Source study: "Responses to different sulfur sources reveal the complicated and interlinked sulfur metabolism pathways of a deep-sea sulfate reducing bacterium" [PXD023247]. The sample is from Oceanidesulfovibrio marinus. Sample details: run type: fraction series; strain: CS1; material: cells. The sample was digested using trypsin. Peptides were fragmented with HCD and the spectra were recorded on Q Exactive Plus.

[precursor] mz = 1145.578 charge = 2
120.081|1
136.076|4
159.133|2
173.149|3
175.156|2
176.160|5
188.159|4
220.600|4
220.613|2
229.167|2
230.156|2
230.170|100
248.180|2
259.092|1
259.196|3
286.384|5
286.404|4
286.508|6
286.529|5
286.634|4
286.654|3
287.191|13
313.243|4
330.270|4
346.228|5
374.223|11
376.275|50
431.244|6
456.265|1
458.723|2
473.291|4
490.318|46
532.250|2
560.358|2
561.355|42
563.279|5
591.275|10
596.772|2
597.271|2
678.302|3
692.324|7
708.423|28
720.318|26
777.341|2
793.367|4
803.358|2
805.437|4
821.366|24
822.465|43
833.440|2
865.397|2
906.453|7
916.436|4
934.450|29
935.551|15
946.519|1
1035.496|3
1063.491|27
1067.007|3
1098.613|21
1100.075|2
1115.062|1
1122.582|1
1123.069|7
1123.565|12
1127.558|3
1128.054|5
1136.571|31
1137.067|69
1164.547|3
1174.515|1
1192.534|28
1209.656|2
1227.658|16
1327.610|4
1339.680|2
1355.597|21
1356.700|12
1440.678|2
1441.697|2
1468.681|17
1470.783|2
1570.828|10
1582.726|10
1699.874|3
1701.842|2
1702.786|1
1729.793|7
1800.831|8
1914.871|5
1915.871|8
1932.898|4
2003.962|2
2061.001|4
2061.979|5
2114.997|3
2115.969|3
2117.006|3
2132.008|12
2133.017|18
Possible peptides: {"(+229.16)-GSGC(+57.02)ETIEEYINFANK(+229.16)": 0.99}
Calculated monoisotopic mass: 2289.1353 Da
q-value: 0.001
Measured neutral mass: 2289.141 Da
Termini: one end was not made by the enzyme
Order not fixed by the main ion series: none
Fragment ions:
120.081  imm. F
136.076  imm. Y
230.170  tag ion
259.092  internal EE
259.196  a1+
287.191  b1+
346.228  a2+
374.223  b2+
376.275  y1+
431.244  b3+
473.291  y2-NH3+
490.318  y2+
561.355  y3+
563.279  a4+
591.275  b4+
692.324  a5+
708.423  y4+
720.318  b5+
793.367  a6+
803.358  b6-H2O+
805.437  y5-NH3+
821.366  b6+
822.465  y5+
906.453  a7+
916.436  b7-H2O+
934.450  b7+
935.551  y6+
1035.496  a8+
1063.491  b8+
1098.613  y7+
1136.571  p-H2O++
1137.067  p-NH3++
1164.547  a9+
1174.515  b9-H2O+
1192.534  b9+
1209.656  y8-H2O+
1227.658  y8+
1327.610  a10+
1339.680  y9-NH3+
1355.597  b10+
1356.700  y9+
1440.678  a11+
1468.681  b11+
1570.828  y11+
1582.726  b12+
1699.874  y12+
1729.793  b13+
1800.831  b14+
1914.871  b15+
1915.871  b15+ iso1
2003.962  y15+